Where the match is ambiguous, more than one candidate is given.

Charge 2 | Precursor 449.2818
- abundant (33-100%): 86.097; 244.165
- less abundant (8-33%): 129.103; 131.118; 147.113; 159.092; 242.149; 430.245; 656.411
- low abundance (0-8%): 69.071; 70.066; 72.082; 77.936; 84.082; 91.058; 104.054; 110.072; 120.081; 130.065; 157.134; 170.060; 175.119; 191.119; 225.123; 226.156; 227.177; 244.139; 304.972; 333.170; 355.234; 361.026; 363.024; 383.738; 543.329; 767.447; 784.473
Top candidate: IQLLWPK
P(correct): 99%
Alternative assignments: none
Mods: none
Molecular formula: C45H72N10O9
Theoretical neutral mass: 896.5484 Da
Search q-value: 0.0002
Precursor neutral mass: 896.549 Da
Order not shown by the fragments: none
Explained peaks:
86.097: immonium L/I
244.165: y2
159.092: immonium W
242.149: b2
656.411: y5
430.245: y3
129.103: y1-18
147.113: y1
84.082: immonium K-17
355.234: b3
226.156: y2-18
70.066: immonium P
767.447: y6-17
225.123: b2-17
784.473: y6
543.329: y4
227.177: internal LL

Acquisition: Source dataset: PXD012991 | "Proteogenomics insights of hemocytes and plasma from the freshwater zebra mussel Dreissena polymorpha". Organism of origin: Dreissena polymorpha. The protease used was trypsin. The data come from Q Exactive.